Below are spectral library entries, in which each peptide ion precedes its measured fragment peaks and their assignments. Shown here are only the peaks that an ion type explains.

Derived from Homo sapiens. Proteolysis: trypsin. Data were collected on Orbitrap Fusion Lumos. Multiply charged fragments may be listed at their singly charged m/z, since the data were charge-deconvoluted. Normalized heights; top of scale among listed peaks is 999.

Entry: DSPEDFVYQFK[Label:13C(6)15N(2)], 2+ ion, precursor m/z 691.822
BEGIN PEAKS
	120.08:14 F immonium
	136.08:94 Y immonium
	137.12:17 y1-H2O
	155.13:29 y1
	175.07:63 a2
	199.11:99 int(PE-CO)
	203.07:21 b2
	227.10:167 int(PE)
	292.13:19 int(YQ)
	302.20:73 y2
	342.13:110 int(PED)
	412.25:19 y3-H2O
	413.23:24 y3-NH3
	430.25:37 y3
	489.20:28 int(PEDF)
	491.21:22 int(EDFV)
	526.18:20 b5-H2O
	588.27:29 int(PEDFV)
	593.32:149 y4
	634.31:20 y10++
	751.33:20 int(PEDFVY)
	839.45:147 y6
	954.48:326 y7
	1065.52:17 y8-H2O
	1083.52:206 y8
	1162.57:63 y9-H2O
	1180.58:999 y9
END PEAKS
Chance of being right: 99%

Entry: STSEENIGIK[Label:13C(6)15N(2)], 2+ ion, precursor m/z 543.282
BEGIN PEAKS
	137.12:53 y1-H2O
	155.13:73 y1
	161.09:187 a2
	171.08:77 b2-H2O
	189.09:225 b2
	258.11:106 b3-H2O
	268.21:34 y2
	325.23:85 y3
	449.25:24 y8++
	552.36:48 y5
	681.40:210 y6
	810.45:167 y7
	879.47:87 y8-H2O
	897.48:999 y8
END PEAKS
Chance of being right: 99%